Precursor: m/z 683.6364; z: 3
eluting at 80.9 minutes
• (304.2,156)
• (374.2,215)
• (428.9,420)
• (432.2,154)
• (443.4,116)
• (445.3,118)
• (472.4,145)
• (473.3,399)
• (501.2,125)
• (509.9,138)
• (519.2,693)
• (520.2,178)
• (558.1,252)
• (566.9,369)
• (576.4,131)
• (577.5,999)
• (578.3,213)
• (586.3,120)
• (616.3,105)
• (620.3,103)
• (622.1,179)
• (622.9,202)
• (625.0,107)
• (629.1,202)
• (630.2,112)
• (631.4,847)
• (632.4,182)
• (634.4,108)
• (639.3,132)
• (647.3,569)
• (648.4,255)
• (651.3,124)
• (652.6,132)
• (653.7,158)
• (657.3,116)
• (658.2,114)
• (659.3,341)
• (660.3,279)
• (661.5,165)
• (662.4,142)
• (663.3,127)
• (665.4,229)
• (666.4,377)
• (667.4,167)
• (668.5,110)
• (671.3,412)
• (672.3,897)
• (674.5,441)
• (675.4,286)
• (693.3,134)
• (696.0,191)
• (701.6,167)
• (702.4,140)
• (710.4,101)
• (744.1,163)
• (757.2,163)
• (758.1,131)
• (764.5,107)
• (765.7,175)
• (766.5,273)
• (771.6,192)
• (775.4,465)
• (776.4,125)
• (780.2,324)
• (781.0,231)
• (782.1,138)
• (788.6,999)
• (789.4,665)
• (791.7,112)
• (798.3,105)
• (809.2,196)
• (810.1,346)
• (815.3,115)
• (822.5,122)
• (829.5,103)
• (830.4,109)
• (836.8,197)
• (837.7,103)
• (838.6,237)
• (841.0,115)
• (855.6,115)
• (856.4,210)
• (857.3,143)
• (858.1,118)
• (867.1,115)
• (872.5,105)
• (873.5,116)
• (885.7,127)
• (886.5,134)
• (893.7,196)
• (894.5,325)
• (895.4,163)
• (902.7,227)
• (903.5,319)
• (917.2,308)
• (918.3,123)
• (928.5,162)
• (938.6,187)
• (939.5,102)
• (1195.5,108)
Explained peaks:
mz,ion
304.2,y2
432.2,y3
519.2,y4
647.3,y5
775.4,y6
903.5,y7
509.9,y8++
566.9,y9++
631.4,y10++
696.0,y11++
838.6,y13++
374.2,b3
473.3,b4
659.3,b5
917.2,b7
873.5,b14++
788.6,b6 or y12++
520.2,y4 isotope
648.4,y5 isotope
776.4,y6 isotope
918.3,b7 isotope
Candidates, best first:
- IMEVWEENDQQQSQER (confident)
PTMs: none; Formula: C84H129N25O33S; Theoretical neutral mass: 2047.8905 Da; Precursor error: -1.5 ppm; Matched intensity: 32%; Neutral mass: 2047.887 Da; Order not shown by the fragments: I1-E3, E15-R16

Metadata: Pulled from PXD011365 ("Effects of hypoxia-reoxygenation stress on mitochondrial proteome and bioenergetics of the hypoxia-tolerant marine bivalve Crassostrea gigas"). The material is from Magallana gigas. Peptides were generated by digestion with trypsin. Fragment ions were generated by CID. Expect fragment mass errors of up to 0.5 m/z.